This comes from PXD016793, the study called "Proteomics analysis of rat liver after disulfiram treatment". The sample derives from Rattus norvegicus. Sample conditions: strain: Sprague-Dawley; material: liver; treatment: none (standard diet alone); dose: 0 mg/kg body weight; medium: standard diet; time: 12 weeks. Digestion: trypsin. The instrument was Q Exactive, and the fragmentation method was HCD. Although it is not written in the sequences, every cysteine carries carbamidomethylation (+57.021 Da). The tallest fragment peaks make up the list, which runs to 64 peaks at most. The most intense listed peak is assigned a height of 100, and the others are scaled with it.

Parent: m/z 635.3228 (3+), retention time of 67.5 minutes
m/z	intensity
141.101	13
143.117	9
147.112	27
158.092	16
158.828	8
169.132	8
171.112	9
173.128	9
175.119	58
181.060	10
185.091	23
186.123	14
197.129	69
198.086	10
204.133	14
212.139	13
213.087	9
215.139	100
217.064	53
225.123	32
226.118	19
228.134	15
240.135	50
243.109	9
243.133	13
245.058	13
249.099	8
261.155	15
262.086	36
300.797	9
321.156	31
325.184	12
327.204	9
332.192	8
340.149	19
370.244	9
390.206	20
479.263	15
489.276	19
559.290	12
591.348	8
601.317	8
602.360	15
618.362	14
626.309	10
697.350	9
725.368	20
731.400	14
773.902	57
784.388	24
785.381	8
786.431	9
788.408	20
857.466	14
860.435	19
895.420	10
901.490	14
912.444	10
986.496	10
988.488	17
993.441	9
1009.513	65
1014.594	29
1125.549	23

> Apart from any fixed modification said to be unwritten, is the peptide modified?
No modifications to list.

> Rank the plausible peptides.
EIDPPVQHQEEIVQSR
Estimated confidence: 0.99

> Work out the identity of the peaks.
mz,ion
215.139,a2
175.119,y1
773.902,y13++
225.123,b2-H2O
1125.549,y9
390.206,y3
725.368,y12++
860.435,y7
340.149,b3-H2O
489.276,y4
988.488,y8
158.092,y1-NH3
602.360,y5
731.400,y6
243.133,b2
325.184,internal PVQ